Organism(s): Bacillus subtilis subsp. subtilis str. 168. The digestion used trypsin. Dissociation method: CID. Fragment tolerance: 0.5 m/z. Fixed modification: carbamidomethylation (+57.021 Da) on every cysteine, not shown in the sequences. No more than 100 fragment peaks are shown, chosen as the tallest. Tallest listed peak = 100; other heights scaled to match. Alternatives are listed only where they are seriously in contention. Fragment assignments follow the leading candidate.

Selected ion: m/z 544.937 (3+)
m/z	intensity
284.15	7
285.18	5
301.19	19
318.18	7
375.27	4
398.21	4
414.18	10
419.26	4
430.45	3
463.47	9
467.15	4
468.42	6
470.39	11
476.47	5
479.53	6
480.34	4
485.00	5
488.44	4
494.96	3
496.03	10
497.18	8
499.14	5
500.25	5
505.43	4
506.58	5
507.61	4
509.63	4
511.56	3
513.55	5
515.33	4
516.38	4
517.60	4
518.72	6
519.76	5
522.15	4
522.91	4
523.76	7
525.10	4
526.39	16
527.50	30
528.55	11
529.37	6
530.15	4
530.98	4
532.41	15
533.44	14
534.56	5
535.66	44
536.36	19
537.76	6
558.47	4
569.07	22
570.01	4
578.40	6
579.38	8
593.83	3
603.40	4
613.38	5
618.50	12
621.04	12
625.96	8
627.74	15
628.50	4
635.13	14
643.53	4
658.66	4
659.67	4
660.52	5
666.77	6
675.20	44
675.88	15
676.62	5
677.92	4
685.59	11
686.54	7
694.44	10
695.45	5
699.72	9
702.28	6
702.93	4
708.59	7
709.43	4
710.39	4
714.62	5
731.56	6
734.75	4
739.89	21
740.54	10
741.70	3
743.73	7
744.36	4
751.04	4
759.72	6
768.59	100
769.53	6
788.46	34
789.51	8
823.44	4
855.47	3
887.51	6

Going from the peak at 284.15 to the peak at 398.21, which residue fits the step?
Subtraction gives 114.06, which matches the residue mass of asparagine (N) (114.04).

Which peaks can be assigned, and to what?
y5+ (579.38); y6+ +D (694.44); y11++ (569.07); y12++ +V (618.50); y13++ +N (675.20); y14++ +E (739.89); y15++ +G (768.59); b3+ +PGE (284.15); b4+ +N (398.21); b10++ (470.39); b11++ +D (527.50); b13++ +TL (635.13); b6-H2O+ (536.36); y6+ isotope (695.45)

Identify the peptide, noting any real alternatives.
  PGENVGRGGDDTLFAK (secure)

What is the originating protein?
Large ribosomal subunit protein bL27 (rpmA, P05657), residues 55 to 70.